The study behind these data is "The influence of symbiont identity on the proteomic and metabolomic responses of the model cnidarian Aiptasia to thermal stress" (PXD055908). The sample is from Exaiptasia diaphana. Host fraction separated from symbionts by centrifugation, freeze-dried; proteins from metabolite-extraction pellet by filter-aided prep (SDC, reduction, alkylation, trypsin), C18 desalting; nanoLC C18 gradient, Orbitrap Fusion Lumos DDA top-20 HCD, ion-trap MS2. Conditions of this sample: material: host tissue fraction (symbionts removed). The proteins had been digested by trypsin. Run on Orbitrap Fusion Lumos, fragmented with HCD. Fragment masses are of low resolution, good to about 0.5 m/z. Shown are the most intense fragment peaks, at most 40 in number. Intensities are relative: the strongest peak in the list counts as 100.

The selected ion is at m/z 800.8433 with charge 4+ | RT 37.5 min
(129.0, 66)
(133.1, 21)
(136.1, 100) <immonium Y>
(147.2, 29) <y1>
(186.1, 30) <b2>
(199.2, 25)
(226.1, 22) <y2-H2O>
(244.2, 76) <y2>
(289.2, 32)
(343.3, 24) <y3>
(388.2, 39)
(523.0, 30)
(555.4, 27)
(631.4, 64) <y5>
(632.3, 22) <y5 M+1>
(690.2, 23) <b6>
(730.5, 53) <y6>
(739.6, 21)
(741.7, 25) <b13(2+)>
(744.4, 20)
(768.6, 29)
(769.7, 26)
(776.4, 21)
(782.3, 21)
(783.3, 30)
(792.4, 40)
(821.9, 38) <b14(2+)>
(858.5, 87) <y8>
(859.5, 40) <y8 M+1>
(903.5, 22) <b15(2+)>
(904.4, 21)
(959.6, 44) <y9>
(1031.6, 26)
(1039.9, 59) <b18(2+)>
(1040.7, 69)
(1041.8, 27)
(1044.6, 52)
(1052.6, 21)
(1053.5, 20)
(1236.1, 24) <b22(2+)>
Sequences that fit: {"GKC(+57.02)TQDGKNFAC(+57.02)DC(+57.02)YGTDYTGAVC(+57.02)QVPK": "highly likely"}
PTMs: carbamidomethylation on C3, carbamidomethylation on C12, carbamidomethylation on C14 and carbamidomethylation on C24 | Precursor error: -0.8 ppm | Intensity explained: 53% | Organism: Exaiptasia diaphana | Order not fixed by the main ion series: G1-K2, C3-D6, G7-D13, G16-D18, G21-A22, C24-Q25